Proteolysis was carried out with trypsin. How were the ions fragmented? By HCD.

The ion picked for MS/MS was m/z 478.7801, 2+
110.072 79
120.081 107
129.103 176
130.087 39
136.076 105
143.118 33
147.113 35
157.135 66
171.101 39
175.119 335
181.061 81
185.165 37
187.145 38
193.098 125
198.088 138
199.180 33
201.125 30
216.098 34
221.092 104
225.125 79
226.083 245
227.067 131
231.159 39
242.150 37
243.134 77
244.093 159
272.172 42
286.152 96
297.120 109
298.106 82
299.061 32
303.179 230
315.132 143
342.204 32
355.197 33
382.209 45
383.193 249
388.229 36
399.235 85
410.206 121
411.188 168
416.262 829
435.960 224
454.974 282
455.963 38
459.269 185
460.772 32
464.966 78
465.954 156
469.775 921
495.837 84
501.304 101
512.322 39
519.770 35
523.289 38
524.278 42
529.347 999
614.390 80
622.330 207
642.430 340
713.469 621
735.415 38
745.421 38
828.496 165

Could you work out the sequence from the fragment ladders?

The neutral mass is 955.546 Da for the 2+ precursor at m/z 478.7801.

Series: y; read from: C-terminus; start: water plus a proton (19.018):
y1 175.119: +156.101 = R
y2 303.179: +128.060 = Q
y3 416.262: +113.083 = L/I
y4 529.347: +113.085 = L/I
y5 642.430: +113.083 = L/I
y6 713.469: +71.039 = A
y7 828.496: +115.027 = D
The last y ion falls 128.06 short of MH+, which corresponds to Q

b ions, from the N-terminus, starting at a proton (1.007):
b2 244.093: +243.086 = a gap (could be D + Q, or E + N, or G + W, in either order)
b3 315.132: +71.039 = A

matched_peptide = QDALILQR; calculated_mass = 955.545 Da. The mass differences alone cannot distinguish L from I.

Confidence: very strong
Marked peaks:
- y_1, 175.119
- a_2, 216.098
- b_2-H2O, 226.083
- b_2-NH3, 227.067
- int(LQ), 242.150
- b_2, 244.093
- y_2-NH3, 286.152
- b_3-H2O, 297.120
- b_3-NH3, 298.106
- y_2, 303.179
- b_3, 315.132
- y_3-NH3, 399.235
- b_4-H2O, 410.206
- b_4-NH3, 411.188
- y_3, 416.262
- p-H2O^2, 469.775
- y_4-NH3, 512.322
- b_5-H2O, 523.289
- b_5-NH3, 524.278
- y_4, 529.347
- y_5, 642.430
- y_6, 713.469
- y_7, 828.496